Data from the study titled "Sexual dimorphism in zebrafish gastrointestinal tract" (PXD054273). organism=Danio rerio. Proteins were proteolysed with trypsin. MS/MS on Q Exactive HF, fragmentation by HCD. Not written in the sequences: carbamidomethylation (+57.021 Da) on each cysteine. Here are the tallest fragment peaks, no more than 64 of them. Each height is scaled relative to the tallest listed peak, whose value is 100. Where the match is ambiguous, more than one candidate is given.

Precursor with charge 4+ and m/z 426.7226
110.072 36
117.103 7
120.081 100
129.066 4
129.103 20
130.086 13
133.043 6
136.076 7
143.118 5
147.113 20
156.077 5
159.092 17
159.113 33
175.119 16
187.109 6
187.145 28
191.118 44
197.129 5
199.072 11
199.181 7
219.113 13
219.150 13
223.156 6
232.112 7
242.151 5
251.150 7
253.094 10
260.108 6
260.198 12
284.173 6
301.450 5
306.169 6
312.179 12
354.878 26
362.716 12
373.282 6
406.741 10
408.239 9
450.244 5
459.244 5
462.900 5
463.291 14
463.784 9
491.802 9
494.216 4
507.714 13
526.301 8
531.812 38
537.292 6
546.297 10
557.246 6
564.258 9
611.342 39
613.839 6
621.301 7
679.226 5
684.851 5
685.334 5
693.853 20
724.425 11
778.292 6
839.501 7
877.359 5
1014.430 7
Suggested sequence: AFVCEDHHVVHIIK - firm
Molecular formula: C77H118N22O20S; Calculated mass: 1702.8613 Da; Cleavages seen: 7 of 13; Protein: Hemopexin (hpx, Q6PHG2); Position in protein: 358-371; Species: Danio rerio; Residues whose order the peaks leave open: A1-F2, E5-D6, H7-H11
Annotation:
ion	m/z
y1	147.113
y2	260.198
y3	373.282
y3^2+	187.145
y8^2+	491.802
y10^2+	613.839
y11^2+	693.853
y11^3+	462.900
b2	219.113
y1-H2O	129.103
y1-NH3	130.086
y11-H2O^2+	684.851
y11-NH3^2+	685.334
a2	191.118
immonium H	110.072
immonium F	120.081
immonium C(cam)	133.043